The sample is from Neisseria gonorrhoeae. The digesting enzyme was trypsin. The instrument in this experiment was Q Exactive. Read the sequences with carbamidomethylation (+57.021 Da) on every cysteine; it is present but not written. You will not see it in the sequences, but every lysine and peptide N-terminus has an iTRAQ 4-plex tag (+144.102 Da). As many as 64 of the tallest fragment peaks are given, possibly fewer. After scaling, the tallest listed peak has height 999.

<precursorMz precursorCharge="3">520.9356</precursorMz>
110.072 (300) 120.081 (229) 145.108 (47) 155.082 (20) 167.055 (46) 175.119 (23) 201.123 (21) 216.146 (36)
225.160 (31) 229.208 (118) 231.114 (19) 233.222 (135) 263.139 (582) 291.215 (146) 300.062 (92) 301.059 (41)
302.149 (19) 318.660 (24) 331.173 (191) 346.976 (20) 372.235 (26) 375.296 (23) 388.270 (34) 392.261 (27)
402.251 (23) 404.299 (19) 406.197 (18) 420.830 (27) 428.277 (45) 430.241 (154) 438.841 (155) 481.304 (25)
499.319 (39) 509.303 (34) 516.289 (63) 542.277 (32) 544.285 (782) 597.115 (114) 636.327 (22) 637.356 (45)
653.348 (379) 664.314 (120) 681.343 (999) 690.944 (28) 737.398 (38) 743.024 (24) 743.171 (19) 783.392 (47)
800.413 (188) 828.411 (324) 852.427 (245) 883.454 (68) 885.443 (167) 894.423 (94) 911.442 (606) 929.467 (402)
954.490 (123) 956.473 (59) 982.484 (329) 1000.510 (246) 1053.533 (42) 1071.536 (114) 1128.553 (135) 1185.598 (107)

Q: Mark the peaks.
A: y2 = 263.139, b1 = 216.146, b2 = 331.173, b3 = 430.241, b4 = 544.285, b5 = 681.343, b6 = 828.411, b7 = 929.467, b9 = 1071.536, b10 = 1128.553, b5-NH3 = 664.314, b6-NH3^2+ = 406.197, b7-H2O = 911.442, b8-H2O = 982.484, a3 = 402.251, a4 = 516.289, a5 = 653.348, a6 = 800.413, imm(H) = 110.072, imm(F) = 120.081, cleaved tag = 145.108

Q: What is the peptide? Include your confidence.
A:
1. ADVNHFTAAGGLPF	secure